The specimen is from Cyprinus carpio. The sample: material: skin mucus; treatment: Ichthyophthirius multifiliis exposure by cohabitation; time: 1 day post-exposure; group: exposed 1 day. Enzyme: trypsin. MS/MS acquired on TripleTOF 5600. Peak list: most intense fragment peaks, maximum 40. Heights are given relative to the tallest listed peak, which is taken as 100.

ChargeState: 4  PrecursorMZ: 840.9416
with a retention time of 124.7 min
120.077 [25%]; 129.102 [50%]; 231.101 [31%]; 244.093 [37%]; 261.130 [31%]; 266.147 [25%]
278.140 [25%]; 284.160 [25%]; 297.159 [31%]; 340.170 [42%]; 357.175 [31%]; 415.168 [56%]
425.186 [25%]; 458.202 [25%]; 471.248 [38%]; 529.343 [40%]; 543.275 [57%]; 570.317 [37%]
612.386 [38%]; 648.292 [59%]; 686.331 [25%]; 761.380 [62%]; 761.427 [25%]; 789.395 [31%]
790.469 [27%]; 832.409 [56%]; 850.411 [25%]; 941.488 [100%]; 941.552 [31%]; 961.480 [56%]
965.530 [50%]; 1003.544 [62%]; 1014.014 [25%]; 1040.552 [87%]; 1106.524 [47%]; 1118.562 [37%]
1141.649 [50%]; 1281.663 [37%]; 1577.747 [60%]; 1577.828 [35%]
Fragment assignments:
941.49 b9+
1040.55 b10+
1003.54 y9+
1577.75 y14+
543.28 y5+
961.48 y17-NH3++
129.10 y1-H2O+
471.25 b9++
570.32 b6+
1118.56 y10+
261.13 y2-NH3+
789.40 y14++
Possible peptides:
  AALKGELEEVVLGLLM(+15.99)TPAQYDSFLLHGAMK	0.60